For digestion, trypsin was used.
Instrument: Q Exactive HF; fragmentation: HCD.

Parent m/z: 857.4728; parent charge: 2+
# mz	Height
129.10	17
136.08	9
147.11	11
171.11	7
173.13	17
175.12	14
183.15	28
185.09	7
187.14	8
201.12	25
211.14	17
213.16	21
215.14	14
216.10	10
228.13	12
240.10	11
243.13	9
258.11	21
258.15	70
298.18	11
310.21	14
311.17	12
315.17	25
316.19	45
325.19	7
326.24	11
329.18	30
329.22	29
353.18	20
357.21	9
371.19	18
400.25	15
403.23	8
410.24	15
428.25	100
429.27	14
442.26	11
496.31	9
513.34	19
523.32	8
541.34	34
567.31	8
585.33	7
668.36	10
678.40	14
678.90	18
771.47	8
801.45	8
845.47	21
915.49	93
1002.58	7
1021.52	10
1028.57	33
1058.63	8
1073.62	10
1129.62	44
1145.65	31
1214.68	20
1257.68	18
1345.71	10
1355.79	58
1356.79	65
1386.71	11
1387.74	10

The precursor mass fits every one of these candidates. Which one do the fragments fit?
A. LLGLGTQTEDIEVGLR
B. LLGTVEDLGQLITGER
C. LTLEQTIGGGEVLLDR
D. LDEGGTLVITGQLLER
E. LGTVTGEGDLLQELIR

C
Matched b and y ions stand at 2 for A, 1 for B, 10 for C, 3 for D and 3 for E.

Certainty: 0.99
Fragment assignments: 915.49 (y9), 1129.62 (y11), 1028.57 (y10), 329.18 (internal-TIGG), 353.18 (internal-LEQ-H2O), 1257.68 (y12), 371.19 (internal-LEQ), 215.14 (b2), 175.12 (y1), 310.21 (b3-H2O), 228.13 (internal-IGG), 326.24 (internal-VLL), 1386.71 (y13), 668.36 (b6-H2O), 403.23 (y3), 187.14 (a2), 567.31 (b5-H2O), 801.45 (y7), 585.33 (b5)